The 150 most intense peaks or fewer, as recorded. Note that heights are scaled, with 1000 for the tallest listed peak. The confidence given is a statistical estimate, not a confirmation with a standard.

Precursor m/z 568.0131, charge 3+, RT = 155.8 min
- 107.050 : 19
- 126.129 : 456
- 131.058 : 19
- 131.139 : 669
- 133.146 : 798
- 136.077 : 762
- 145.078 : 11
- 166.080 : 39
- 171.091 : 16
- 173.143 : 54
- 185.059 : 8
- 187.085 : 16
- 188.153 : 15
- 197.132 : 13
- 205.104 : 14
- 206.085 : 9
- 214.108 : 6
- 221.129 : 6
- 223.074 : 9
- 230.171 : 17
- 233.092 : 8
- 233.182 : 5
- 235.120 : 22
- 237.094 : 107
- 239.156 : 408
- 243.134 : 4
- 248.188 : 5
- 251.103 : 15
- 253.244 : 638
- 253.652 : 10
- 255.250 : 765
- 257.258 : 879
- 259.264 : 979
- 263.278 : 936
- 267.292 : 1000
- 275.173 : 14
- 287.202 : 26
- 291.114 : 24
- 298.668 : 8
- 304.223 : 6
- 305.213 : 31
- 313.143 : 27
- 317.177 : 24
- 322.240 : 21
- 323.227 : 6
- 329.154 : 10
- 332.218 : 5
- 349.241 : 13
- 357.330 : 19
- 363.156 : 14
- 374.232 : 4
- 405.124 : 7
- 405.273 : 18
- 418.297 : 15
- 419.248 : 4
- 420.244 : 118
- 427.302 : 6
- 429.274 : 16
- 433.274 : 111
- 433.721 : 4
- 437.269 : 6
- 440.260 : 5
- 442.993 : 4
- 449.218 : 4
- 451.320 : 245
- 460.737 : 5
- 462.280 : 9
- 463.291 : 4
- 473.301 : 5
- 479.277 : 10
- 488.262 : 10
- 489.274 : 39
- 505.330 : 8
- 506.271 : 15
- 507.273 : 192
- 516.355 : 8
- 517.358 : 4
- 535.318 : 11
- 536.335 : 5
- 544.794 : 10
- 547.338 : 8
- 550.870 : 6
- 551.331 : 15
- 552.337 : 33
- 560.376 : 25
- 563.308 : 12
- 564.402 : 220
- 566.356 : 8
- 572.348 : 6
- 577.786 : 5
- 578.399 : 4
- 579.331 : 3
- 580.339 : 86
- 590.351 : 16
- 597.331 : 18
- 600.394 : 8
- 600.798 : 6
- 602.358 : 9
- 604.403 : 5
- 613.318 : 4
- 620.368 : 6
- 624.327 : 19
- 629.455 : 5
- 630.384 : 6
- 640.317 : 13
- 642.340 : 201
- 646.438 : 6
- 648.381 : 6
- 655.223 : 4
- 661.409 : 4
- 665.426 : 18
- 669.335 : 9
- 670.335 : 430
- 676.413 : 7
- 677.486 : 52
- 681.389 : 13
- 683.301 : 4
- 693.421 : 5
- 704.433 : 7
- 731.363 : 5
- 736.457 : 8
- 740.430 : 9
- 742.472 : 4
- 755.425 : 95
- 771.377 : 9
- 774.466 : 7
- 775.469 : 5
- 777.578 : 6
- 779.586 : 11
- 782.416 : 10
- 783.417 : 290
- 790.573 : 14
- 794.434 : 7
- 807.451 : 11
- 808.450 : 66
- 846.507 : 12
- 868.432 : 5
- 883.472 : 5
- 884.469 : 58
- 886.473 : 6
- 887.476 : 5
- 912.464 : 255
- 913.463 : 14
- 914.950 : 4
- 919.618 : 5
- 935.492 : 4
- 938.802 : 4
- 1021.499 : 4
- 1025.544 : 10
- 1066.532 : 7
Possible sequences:
1. (+304.21)-N(+0.98)SYLEILLK(+304.21) (very high)
Modifications: a TMTpro tag on the N-terminus, deamidation on N1 and a TMTpro tag on K9 | Chemical formula: C67[13C]14H134N12[15N]4O22 | Calculated mass: 1701.0210 Da | Precursor error: -2.1 ppm | Matched intensity: 41% | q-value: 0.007 | Stretches of unproven order: none
Peaks accounted for: 133.146 = tag reporter; 136.077 = imm(Y); 131.139 = tag reporter; 126.129 = tag reporter; 670.335 = b3; 783.417 = b4; 912.464 = b5; 451.320 = y1; 564.402 = y2; 642.340 = a3; 507.273 = b2; 420.244 = b1; 755.425 = a4; 884.469 = a5; 677.486 = y3; 305.213 = tag ion; 790.573 = y4; 913.463 = b5 iso1; 479.277 = a2; 1025.544 = b6; 919.618 = y5

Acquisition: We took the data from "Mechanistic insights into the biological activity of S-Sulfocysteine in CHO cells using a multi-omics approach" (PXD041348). The analysed material came from Cricetulus griseus. The sample: run type: fraction series; strain: CHO-K1 GS; material: cells; extract: tryptic peptides, high pH reversed-phase fraction; fraction: fraction 3. The digest was prepared with trypsin. The measurements were made on timsTOF Pro.